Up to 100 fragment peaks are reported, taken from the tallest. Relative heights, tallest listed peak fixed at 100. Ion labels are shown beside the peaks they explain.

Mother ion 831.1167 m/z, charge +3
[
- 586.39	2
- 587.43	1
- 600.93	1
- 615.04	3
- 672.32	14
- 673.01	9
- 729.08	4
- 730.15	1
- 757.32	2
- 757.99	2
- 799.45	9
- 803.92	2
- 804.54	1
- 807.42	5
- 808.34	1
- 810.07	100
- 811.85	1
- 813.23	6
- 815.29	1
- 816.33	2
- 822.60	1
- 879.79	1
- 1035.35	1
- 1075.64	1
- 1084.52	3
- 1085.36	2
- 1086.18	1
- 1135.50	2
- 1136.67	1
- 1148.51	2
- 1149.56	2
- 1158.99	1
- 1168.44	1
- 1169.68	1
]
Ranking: unidentified
Observed mass: 2490.328 Da

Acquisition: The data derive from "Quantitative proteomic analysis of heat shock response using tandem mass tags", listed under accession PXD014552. The sample was obtained from Saccharomyces cerevisiae. Reduction (TCEP), alkylation (iodoacetamide), chloroform-methanol cleanup, trypsin digestion, Sep-Pak desalting, TMT 2-plex labelling, basic-pH C18 fractionation into super-fractions, nano-LC C18 on Orbitrap Fusion/Lumos with CID MS2 ion trap and SPS-HCD MS3 (multinotch). Sample conditions: run type: fraction series; method: TMT 2-plex, multinotch SPS-MS3, Orbitrap Fusion; fraction: super-fraction 11. Fragment m/z values are accurate only to about 0.5.